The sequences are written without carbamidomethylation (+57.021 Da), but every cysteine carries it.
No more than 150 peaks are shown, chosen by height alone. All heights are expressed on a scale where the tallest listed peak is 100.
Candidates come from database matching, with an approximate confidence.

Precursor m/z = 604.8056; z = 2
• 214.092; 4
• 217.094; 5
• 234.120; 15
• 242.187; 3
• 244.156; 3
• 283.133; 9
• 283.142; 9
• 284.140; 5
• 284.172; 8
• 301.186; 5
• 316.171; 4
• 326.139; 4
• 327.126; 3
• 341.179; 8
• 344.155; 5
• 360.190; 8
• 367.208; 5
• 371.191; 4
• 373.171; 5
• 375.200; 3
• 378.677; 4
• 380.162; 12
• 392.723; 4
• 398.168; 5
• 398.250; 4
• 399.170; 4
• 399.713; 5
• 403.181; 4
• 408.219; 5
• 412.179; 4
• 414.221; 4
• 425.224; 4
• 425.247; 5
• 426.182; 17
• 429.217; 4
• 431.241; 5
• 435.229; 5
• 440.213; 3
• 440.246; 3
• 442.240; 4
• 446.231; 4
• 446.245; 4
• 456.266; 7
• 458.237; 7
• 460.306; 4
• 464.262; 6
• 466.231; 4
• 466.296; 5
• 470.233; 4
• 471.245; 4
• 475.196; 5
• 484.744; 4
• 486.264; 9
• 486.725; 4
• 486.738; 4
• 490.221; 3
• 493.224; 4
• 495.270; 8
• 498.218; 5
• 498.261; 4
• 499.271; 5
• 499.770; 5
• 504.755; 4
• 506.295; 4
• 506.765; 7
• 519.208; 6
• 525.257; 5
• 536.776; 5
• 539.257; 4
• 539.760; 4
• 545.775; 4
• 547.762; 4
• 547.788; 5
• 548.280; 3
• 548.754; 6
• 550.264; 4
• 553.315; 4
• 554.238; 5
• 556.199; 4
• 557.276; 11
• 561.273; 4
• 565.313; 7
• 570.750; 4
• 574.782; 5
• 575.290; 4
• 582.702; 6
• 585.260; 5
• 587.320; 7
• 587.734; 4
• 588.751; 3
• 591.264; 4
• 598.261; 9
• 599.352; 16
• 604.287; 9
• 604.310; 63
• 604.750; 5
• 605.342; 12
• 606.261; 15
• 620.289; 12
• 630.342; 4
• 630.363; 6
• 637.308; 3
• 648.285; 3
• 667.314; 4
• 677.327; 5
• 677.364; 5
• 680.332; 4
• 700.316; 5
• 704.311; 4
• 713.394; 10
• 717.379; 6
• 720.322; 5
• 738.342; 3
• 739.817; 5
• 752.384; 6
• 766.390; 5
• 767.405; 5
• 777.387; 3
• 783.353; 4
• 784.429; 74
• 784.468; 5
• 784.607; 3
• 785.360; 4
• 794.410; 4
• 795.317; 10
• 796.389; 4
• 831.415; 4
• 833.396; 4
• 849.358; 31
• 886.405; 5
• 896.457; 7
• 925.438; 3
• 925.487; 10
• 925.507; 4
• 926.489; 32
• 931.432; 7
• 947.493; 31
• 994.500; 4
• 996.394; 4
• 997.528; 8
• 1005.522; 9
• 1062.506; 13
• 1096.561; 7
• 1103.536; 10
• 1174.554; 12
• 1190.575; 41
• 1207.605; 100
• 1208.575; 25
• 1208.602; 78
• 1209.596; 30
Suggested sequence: NFYANLTTHK (secure)
Chemical formula: C55H81N15O16 | Mass error: -1.6 ppm | Intensity explained: 24% | Bond coverage: 8 of 9 | Order not fixed by the main ion series: none
Ion assignments: 284.172 is y(2) +HK, 486.264 is y(4) +TT, 599.352 is y(5) +L, 713.394 is y(6) +N, 784.429 is y(7) +A, 392.723 is y(7)++, 947.493 is y(8) +Y, 547.788 is y(9)++ +F, 925.438 is b(8), 1062.506 is b(9) +H, 367.208 is y(3)-H2O, 767.405 is y(7)-NH3, 234.120 is a(2), 1208.602 is precursor, 1209.596 is precursor isotope

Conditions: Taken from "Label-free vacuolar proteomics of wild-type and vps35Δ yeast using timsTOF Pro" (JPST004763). The sample under study is from Saccharomyces cerevisiae. Isolated vacuoles digested with the iST kit; label-free DDA-PASEF on a timsTOF Pro; searched against UniProt yeast with PEAKS Studio X at 1% FDR. Cleavage enzyme: trypsin. Run on timsTOF Pro.